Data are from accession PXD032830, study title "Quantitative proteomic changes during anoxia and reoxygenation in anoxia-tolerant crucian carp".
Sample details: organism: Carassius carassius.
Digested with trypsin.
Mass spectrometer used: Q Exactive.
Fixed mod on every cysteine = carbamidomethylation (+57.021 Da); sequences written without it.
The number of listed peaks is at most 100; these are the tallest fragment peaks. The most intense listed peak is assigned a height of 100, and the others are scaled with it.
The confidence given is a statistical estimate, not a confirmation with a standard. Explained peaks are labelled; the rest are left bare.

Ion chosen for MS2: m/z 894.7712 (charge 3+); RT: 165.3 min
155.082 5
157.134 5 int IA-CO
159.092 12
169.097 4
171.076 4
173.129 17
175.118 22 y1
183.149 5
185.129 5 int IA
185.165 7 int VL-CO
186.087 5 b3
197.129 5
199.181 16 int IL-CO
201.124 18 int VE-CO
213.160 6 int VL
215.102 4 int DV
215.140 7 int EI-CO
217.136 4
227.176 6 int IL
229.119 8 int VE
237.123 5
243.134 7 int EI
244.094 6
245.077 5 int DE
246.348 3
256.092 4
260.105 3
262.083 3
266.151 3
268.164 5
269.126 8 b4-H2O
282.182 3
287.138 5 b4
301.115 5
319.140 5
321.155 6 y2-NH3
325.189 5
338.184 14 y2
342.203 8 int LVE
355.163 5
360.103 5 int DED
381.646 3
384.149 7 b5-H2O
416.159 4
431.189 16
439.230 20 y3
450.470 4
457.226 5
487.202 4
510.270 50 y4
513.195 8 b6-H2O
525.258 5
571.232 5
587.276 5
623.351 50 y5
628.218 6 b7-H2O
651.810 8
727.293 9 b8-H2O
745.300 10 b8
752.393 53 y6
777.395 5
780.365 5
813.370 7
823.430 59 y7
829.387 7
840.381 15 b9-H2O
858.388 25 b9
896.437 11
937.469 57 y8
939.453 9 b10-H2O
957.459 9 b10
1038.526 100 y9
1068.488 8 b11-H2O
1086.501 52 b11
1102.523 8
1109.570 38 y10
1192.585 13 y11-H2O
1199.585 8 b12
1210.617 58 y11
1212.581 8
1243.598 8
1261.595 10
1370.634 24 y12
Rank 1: GAGTDEDVLVEILCTATNAEIATYR 99%
Formula: C113H184N30O43S
Precursor mass error: +2.4 ppm
Intensity explained: 78%
Bonds covered: 19 of 24
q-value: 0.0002
Neutral mass: 2681.292 Da